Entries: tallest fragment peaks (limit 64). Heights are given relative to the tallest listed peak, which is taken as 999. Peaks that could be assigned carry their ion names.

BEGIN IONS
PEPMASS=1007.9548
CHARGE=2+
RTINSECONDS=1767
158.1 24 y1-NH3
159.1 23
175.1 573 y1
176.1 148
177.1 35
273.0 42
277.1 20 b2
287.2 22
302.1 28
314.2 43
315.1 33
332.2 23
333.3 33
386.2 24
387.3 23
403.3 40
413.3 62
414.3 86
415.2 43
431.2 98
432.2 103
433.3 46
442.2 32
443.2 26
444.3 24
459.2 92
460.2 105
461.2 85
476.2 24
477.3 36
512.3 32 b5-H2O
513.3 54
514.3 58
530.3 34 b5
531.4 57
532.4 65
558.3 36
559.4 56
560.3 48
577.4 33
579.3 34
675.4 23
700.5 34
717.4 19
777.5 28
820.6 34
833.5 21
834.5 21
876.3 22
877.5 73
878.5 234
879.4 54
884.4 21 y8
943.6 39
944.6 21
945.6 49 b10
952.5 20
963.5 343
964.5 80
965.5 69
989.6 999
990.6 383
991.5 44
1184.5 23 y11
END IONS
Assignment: IYVGPADDGGWSQAHDNGR - almost certain
Monoisotopic mass: 2013.8929 Da; Precursor error: +1.1 ppm; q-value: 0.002; Measured neutral mass: 2013.895 Da

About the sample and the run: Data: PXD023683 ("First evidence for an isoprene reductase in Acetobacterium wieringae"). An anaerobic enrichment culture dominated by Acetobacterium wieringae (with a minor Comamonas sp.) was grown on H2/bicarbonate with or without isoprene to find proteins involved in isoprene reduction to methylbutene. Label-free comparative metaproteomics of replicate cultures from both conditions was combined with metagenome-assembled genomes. Conditions of this sample: organism: enrichment culture (Acetobacterium wieringae and Comamonas sp.); material: cells; medium: H2/bicarbonate minimal medium; treatment: isoprene; time: 10 days. Protease used: trypsin. Measured on Orbitrap Fusion Lumos (HCD). Low-resolution MS/MS; allow 0.5 m/z on fragment masses.